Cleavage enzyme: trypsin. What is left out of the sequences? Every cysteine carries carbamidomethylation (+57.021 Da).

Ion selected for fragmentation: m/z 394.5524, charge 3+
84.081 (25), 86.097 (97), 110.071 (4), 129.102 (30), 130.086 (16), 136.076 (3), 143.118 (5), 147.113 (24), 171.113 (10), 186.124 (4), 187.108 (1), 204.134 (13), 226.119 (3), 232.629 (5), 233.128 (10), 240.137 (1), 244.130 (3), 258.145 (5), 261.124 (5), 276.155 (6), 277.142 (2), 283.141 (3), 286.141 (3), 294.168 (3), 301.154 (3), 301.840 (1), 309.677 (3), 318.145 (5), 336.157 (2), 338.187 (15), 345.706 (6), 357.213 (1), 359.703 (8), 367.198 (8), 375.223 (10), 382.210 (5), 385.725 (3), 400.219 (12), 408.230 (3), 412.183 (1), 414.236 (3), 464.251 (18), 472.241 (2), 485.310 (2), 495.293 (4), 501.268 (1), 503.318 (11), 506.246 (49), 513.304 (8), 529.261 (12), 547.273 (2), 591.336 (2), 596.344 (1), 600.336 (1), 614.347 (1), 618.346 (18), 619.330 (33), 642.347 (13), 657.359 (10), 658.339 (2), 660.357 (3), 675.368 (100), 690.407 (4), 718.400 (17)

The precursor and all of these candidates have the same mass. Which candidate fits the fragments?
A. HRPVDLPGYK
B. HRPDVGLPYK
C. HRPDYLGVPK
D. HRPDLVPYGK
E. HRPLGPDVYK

Option D. b and y ion matches: 8 for A, 3 for B, 3 for C, 11 for D and 2 for E.

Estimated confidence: 99%
Interpreted peaks: 86.097 L/I immonium | 506.246 b4 | 619.330 b5 | 129.102 y1-H2O | 84.081 K-NH3 immonium | 147.113 y1 | 464.251 y4 | 718.400 b6 | 130.086 y1-NH3 | 204.134 y2 | 233.128 int PY-CO | 367.198 y3 | 359.703 b6++ | 276.155 b2-H2O | 318.145 int PYG | 232.629 y4++ | 261.124 int PY | 690.407 a6 | 110.071 H immonium | 186.124 y2-H2O | 408.230 b7++ | 294.168 b2 | 136.076 Y immonium | 277.142 b2-NH3 | 591.336 a5 | 187.108 y2-NH3